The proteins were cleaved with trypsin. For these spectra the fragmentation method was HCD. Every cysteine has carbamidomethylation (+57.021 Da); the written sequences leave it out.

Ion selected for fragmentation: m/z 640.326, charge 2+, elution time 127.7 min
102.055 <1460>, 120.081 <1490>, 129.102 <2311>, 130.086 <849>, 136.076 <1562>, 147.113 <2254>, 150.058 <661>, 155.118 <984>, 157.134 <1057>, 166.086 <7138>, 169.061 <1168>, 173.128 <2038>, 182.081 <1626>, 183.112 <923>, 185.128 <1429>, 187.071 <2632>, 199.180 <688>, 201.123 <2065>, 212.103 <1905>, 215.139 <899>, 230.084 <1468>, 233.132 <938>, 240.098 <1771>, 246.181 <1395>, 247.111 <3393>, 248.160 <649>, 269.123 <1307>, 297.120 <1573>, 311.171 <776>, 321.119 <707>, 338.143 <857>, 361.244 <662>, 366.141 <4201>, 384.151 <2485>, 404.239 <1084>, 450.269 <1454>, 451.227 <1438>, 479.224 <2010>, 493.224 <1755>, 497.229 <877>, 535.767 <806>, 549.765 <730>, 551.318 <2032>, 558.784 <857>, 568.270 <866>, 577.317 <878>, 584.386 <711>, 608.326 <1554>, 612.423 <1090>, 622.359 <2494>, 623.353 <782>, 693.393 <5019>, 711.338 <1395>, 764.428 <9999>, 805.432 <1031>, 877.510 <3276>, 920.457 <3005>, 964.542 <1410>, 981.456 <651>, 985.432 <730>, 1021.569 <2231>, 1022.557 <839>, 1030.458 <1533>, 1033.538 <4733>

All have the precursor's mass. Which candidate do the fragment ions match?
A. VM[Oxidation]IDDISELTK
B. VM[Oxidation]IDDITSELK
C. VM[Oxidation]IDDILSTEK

Option A. Matched fragment ions of the b and y series: 8 for A, 6 for B and 6 for C.

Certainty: 99%
Assignments: immonium E (102.055), y1-H2O (129.102), y1-NH3 (130.086), y1 (147.113), b2-CH4SO (183.112), b2 (247.111), y2 (248.160), y3 (361.244), y5 (577.317), p-CH4SO²⁺ (608.326), y7 (805.432), y8 (920.457), y9 (1033.538)